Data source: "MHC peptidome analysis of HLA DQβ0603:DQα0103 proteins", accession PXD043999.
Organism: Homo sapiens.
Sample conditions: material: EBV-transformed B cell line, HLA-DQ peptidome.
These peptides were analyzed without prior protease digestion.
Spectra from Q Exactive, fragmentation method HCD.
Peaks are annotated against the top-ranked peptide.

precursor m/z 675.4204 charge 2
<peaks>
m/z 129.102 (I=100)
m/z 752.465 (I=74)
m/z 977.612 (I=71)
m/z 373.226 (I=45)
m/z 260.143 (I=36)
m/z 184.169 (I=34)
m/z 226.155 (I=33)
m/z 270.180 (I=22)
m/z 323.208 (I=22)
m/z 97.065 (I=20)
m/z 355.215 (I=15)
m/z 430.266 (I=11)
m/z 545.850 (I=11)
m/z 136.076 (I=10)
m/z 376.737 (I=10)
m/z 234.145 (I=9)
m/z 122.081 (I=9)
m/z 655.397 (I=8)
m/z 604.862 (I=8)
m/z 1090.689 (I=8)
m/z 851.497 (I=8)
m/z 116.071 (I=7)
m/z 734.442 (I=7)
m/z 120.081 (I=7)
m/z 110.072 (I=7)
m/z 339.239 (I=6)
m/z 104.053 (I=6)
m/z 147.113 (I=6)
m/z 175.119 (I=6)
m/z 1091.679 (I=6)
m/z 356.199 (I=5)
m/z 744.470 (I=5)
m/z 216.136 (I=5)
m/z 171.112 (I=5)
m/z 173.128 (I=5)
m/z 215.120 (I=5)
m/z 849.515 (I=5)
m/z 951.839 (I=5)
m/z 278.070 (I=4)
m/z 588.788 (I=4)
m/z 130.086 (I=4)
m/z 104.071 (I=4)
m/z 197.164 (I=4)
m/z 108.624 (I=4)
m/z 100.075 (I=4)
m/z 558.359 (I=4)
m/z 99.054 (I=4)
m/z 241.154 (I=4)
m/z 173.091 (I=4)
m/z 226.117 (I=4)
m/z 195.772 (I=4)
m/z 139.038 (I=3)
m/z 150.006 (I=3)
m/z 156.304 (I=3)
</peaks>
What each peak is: 147.113 = y1 | 234.145 = y2 | 430.266 = y4 | 558.359 = y5 | 752.465 = y7 | 376.737 = y7++ | 977.612 = y9 | 1090.689 = y10 | 545.850 = y10++ | 260.143 = b2 | 373.226 = b3 | 129.102 = y1-H2O | 130.086 = y1-NH3 | 216.136 = y2-H2O | 355.215 = b3-H2O | 356.199 = b3-NH3 | 226.155 = internal-PK | 323.208 = internal-PKP | 339.239 = internal-KLP | 104.053 = imm. M
Potential peptides:
* MKLPKPPKPVSK (prob. 0.99)
Modifications: none
Monoisotopic mass: 1348.8265 Da
Explained intensity: 67%
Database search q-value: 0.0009